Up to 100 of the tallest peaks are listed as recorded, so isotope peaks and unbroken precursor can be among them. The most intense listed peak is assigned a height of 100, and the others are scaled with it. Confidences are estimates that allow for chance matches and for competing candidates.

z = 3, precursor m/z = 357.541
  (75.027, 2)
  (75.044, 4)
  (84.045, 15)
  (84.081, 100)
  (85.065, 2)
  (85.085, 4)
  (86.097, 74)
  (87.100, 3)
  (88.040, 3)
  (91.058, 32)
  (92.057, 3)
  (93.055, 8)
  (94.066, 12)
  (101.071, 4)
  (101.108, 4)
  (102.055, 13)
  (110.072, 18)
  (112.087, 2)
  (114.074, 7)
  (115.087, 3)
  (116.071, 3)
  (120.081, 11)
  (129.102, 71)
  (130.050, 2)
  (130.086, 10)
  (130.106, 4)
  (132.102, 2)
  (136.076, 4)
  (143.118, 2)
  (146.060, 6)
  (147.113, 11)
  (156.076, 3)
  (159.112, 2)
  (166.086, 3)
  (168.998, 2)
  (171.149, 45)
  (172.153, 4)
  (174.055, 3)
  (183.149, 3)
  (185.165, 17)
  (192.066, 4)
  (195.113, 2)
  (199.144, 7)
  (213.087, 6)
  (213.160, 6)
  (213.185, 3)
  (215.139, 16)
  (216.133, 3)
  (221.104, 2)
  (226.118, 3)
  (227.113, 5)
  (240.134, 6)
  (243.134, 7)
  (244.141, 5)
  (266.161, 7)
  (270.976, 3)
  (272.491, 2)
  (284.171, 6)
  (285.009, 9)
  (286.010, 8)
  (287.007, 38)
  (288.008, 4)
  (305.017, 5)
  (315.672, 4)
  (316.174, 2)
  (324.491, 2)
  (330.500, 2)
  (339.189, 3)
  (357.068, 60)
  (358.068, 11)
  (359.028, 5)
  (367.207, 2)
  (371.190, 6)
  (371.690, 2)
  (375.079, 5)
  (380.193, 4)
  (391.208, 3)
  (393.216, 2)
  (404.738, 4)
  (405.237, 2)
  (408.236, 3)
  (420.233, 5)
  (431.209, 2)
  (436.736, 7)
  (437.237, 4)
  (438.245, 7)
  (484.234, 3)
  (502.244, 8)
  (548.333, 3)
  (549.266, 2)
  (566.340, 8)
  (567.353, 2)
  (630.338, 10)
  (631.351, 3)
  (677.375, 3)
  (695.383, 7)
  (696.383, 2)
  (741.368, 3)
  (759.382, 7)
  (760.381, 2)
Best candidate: VVLEKAM(+15.99)HK (confidence 99%)
Chemical formula: C47H83N13O13S
Calculated mass: 1069.5954 Da
Share of listed intensity explained: 56%
Organism: Homo sapiens
Order not shown by the fragments: none
Assigned peaks: 84.045: E-H2O immonium, 84.081: K-NH3 immonium, 85.085: K-NH3 immonium 13C, 86.097: L/I immonium, 87.100: L/I immonium 13C, 101.108: K immonium, 102.055: E immonium, 110.072: H immonium, 129.102: y1-H2O, 130.086: y1-NH3, 130.106: y1-H2O 13C, 147.113: y1, 171.149: a2, 172.153: a2 13C, 199.144: b2, 266.161: y2-H2O, 284.171: y2, 315.672: y5(2+), 316.174: y5(2+) 13C, 367.207: y3-CH4SO, 371.190: y6-H2O(2+), 371.690: y6-H2O(2+) 13C, 380.193: y6(2+), 404.738: y7-CH4SO(2+), 405.237: y7-CH4SO(2+) 13C, 431.209: y3, 436.736: y7(2+), 437.237: y7(2+) 13C, 438.245: y4-CH4SO, 484.234: y4-H2O, 502.244: y4, 566.340: y5-CH4SO, 630.338: y5, 695.383: y6-CH4SO, 696.383: y6-CH4SO 13C, 741.368: y6-H2O, 759.382: y6, 760.381: y6 13C

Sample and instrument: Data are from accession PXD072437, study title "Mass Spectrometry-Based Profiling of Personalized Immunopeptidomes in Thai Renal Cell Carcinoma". Sample source (organism): Homo sapiens. Immunopeptidomes of renal cell carcinoma tumours from 13 patients were profiled to find tumour-specific HLA class I ligands and neoantigens. Patient exome sequencing gave personalised protein databases. Peptides were identified by database search and de novo sequencing, and each tumour's peptides were fractionated and run as a fraction series. Recorded for this sample: material: kidney tumour tissue; clinical group: renal cell carcinoma; extract: HLA class I immunopeptides (W6/32 immunoprecipitation); fraction: 11. Was there a digestion step? No, the peptides were measured without protease treatment. The peptides were measured on Q Exactive HF.